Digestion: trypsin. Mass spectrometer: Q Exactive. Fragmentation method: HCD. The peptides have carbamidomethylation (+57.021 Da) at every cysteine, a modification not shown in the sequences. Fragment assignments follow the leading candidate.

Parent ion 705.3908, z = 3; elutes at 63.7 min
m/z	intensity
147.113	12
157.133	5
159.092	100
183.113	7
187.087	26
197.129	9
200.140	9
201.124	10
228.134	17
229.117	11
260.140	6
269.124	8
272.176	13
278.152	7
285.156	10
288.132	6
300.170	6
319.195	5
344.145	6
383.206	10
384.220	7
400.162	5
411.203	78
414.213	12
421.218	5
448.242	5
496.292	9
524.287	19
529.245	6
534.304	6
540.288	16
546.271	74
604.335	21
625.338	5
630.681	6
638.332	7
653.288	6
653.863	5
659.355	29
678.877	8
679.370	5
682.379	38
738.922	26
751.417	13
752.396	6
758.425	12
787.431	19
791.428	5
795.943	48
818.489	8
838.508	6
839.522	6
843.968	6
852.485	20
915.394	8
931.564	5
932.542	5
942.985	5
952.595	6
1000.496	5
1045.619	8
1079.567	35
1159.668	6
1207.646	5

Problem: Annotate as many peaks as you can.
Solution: 147.113 (y1 +K), 278.152 (y2 +M), 546.271 (y5 +PGN), 659.355 (y6 +L), 758.425 (y7 +V), 448.242 (y8++ +H), 1079.567 (y10 +PS), 540.288 (y10++), 604.335 (y11++ +K), 653.863 (y12++ +V), 682.379 (y13++ +G), 738.922 (y14++ +L), 795.943 (y15++ +N), 852.485 (y16++ +L), 411.203 (b3 +(-17.03)-QIW), 524.287 (b4 +L), 638.332 (b5 +N), 751.417 (b6 +L), 678.877 (b12++), 529.245 (y5-NH3), 787.431 (y15-NH3++), 843.968 (y16-NH3++), 197.129 (a2), 383.206 (a3), 496.292 (a4), 200.140 (int LN-CO), 228.134 (int LN), 269.124 (int PGN), 272.176 (int IW-CO), 285.156 (int NLG), 300.170 (int IW), 400.162 (int PGNM), 414.213 (int WLN), 421.218 (int PSHV), 534.304 (int PSHVL), 159.092 (Imm-W)

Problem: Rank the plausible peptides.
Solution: (-17.03)-QIWLNLGVKPSHVLPGNMK
Match probability: 0.99

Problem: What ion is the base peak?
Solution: The ion Imm-W accounts for m/z 159.092: the immonium ion of tryptophan.